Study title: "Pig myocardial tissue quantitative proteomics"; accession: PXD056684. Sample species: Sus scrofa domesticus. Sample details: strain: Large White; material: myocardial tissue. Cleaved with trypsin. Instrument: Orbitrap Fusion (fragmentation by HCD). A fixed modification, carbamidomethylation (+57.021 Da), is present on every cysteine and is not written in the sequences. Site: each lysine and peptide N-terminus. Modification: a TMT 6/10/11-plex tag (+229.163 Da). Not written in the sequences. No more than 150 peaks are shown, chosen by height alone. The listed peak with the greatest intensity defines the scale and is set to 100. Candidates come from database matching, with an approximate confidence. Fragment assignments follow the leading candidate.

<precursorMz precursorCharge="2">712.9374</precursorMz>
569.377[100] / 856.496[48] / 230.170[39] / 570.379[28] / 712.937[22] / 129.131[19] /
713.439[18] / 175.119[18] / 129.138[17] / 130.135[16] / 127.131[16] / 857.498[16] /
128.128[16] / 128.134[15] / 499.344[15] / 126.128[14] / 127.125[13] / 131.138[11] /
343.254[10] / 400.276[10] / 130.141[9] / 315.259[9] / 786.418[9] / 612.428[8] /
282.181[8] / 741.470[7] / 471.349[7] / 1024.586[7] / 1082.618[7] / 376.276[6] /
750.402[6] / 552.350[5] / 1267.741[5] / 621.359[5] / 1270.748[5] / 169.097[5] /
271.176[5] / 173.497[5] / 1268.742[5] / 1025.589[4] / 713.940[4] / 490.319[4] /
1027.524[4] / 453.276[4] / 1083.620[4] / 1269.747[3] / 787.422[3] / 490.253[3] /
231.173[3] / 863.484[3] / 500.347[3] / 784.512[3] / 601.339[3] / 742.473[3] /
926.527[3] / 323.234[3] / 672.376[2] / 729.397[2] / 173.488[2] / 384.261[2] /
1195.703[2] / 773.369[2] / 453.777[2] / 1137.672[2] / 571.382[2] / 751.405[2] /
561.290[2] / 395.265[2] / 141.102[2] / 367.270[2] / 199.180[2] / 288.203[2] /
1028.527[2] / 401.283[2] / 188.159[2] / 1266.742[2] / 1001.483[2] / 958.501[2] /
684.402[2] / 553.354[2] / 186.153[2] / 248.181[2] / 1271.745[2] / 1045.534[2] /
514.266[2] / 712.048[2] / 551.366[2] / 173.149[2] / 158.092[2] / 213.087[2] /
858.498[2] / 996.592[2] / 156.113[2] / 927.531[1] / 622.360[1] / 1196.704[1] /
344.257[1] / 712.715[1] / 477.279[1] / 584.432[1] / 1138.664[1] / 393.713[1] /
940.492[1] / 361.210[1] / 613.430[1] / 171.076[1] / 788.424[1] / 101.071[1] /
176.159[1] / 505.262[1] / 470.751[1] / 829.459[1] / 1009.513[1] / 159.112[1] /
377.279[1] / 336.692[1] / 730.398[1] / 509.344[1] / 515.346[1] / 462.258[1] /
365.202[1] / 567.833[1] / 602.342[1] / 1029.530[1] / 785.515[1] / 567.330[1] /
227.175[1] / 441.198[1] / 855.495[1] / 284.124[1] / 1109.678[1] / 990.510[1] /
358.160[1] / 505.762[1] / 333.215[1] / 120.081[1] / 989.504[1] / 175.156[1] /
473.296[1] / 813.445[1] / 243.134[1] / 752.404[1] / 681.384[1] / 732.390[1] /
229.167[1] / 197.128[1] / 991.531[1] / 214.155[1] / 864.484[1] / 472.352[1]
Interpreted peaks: 175.119: y1 +R, 288.203: y2 +I, 569.377: y5 +PAL, 684.402: y6 +D, 813.445: y7 +E, 926.527: y8 +I, 1082.618: y10 +GV, 343.254: b1 +L, 400.276: b2 +G, 499.344: b3 +V, 612.428: b4 +I, 741.470: b5 +E, 856.496: b6 +D, 1024.586: b8 +PA, 1137.672: b9 +L, 158.092: y1-17, 271.176: y2-17, 384.261: y3-17, 552.350: y5-17, 315.259: a1, 471.349: a3, 584.432: a4, 996.592: a8, 1109.678: a9, 712.937: precursor^2+, 141.102: internal PA-28, 169.097: internal PA, 199.180: internal LI-28, 213.087: internal DP, 227.175: internal LI, 243.134: internal IE, 282.181: internal PAL, 284.124: internal DPA, 358.160: internal IED, 395.265: internal PALI, 230.170: cleaved tag, 126.128: tag reporter, 127.125: tag reporter, 127.131: tag reporter, 128.128: tag reporter, 128.134: tag reporter, 129.131: tag reporter, 129.138: tag reporter, 130.135: tag reporter, 130.141: tag reporter, 131.138: tag reporter, 231.173: cleaved tag isotope, 344.257: b1 isotope, 401.283: b2 isotope, 472.352: a3 isotope, 500.347: b3 isotope, 553.354: y5-17 isotope, 570.379: y5 isotope, 571.382: y5 2nd isotope, 613.430: b4 isotope, 713.439: precursor^2+ isotope, 713.940: precursor^2+ 2nd isotope, 742.473: b5 isotope, 857.498: b6 isotope, 858.498: b6 2nd isotope, 927.531: y8 isotope, 1025.589: b8 isotope, 1083.620: y10 isotope
Best match: LGVIEDPALIR
Posterior probability: 99%
Formula: C62[13C]4H114N15[15N]O18 | Calculated monoisotopic mass: 1423.8602 Da | Precursor mass error: +0.1 ppm | Explained intensity: 77% | Protein match: NADH dehydrogenase [ubiquinone] 1 beta subcomplex subunit 4 (NDUFB4, A0A8D1I4J9) | Protein positions: 57-67 | Species: Sus scrofa | Measured neutral mass: 1423.860 Da